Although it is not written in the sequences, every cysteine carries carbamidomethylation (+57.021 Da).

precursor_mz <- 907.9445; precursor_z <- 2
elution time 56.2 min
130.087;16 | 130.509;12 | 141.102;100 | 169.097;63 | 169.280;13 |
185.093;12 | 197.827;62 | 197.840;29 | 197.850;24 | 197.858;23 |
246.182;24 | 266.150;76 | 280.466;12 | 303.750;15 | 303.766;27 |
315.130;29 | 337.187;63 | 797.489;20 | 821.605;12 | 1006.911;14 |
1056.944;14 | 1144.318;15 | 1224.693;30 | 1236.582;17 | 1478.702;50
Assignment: APPAPSGSGEVDELFDVK (confidence 0.60)
Neutral mass: 1813.874 Da
Fragment assignments: y1-NH3 at 130.09; a2 at 141.10; b2 at 169.10; int PS at 185.09; y2 at 246.18; b3 at 266.15; b4 at 337.19; y14 at 1478.70

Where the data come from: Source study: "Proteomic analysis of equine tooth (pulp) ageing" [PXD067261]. The origin of the sample is Equus caballus. Sample details: material: dental pulp of cheek tooth; extract: guanidine hydrochloride extract. Digestion was done with trypsin. Data were collected on Q Exactive HF.